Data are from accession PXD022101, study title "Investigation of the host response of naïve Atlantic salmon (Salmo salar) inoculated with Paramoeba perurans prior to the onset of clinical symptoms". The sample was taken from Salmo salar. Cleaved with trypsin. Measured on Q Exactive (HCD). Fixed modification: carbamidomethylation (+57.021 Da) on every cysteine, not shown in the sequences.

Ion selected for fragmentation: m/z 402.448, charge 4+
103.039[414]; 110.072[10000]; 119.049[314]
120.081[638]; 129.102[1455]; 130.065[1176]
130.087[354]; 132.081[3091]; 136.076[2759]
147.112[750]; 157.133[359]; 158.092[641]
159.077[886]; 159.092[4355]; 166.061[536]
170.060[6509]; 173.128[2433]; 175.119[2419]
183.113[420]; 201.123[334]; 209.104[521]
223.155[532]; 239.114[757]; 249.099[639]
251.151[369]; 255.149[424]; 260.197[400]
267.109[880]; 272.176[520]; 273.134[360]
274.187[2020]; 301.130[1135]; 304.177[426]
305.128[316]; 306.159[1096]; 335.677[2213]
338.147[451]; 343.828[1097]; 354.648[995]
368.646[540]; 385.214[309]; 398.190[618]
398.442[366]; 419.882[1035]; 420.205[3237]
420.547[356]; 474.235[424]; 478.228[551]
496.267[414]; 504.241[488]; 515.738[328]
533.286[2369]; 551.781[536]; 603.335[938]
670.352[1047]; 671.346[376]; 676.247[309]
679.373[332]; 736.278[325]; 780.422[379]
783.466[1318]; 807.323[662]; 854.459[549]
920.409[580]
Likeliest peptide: WYHEHALHLNMR
Assignment confidence: 99%
Alternatives: nothing close
Modified residues: none
Chemical formula: C73H103N23O17S
Calculated monoisotopic mass: 1605.7623 Da
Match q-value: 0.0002
Protein: Glucose-6-phosphate isomerase (LOC106587569, A0A1S3PV75)
Residues: 15-26
Taxon: Salmo salar
Precursor neutral mass: 1605.763 Da
Residues the ladder does not order: H3-E4, A6-L7
Ion assignments: 110.07 (Imm-H); 136.08 (Imm-Y); 158.09 (y1-NH3); 159.09 (Imm-W); 175.12 (y1); 209.10 (HA internal); 223.16 (LH-CO internal); 239.11 (HE-CO internal); 249.10 (HE-H2O internal); 251.15 (LH internal); 267.11 (HE internal); 273.13 (YH-CO internal); 301.13 (YH internal); 306.16 (y2); 335.68 (y5²⁺); 338.15 (EHA internal); 398.19 (prec-NH3⁴⁺); 398.44 (prec-NH3⁴⁺ M+1); 419.88 (y10³⁺); 420.21 (y3); 474.24 (y11³⁺); 478.23 (b11³⁺); 496.27 (y8²⁺); 533.29 (y4); 551.78 (y9-H2O²⁺); 670.35 (y5); 854.46 (y7)